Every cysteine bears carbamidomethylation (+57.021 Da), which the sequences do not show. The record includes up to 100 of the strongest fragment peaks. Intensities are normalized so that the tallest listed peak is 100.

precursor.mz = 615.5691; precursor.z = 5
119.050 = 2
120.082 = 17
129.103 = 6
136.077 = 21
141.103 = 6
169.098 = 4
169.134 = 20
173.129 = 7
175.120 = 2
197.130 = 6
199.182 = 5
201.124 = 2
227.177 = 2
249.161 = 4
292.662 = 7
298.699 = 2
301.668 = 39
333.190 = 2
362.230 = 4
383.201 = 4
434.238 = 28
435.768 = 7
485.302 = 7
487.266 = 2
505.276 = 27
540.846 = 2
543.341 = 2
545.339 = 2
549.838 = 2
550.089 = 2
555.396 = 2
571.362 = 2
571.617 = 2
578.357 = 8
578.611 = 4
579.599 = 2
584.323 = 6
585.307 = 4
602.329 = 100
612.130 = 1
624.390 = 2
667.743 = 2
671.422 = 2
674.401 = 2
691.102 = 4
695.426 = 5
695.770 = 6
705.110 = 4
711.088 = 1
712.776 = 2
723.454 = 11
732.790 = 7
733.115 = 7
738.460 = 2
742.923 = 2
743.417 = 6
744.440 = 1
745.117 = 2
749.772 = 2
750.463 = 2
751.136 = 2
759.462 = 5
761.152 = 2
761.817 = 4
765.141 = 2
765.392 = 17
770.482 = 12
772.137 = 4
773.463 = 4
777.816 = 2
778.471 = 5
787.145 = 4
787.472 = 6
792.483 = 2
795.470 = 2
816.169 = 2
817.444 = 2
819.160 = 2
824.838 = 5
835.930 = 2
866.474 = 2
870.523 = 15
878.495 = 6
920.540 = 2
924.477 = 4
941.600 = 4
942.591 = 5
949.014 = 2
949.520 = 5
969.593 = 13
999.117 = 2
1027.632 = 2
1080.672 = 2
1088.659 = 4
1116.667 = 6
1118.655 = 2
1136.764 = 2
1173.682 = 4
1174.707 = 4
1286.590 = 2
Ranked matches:
1) PVTARVVFVFGPDKKLKLSILYPATTGR - firm
Mods: none | Matched intensity: 70% | Backbone bonds with an ion: 14 of 27 | From protein: Peroxiredoxin-6 (PRDX6, P30041) | Position in protein: 128-155 | Taxon: Homo sapiens | Neutral mass: 3072.809 Da
Peaks accounted for:
602.329: y6
301.668: y6^2
434.238: y4
505.276: y5
136.077: imm(Y)
169.134: a2
765.392: y7
120.082: imm(F)
870.523: b8
969.593: b9
770.482: b21^3
723.454: b7
435.768: b8^2
732.790: b20^3
485.302: b9^2
292.662: y6-H2O^2
173.129: int. VT-CO
141.103: int. PA-CO
197.130: b2
1116.667: b10
584.323: y6-H2O
824.838: b22^3
199.182: int. IL-CO
169.098: int. PA
1173.682: b11
383.201: y7^2
585.307: y6-NH3
941.600: a9
362.230: b7^2
201.124: int. VT
333.190: y3
175.120: y1
487.266: y5-H2O
227.177: int. IL
624.390: b6
549.838: b10-H2O^2

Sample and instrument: In terms of species, the sample is from Homo sapiens. Precursors were fragmented using HCD.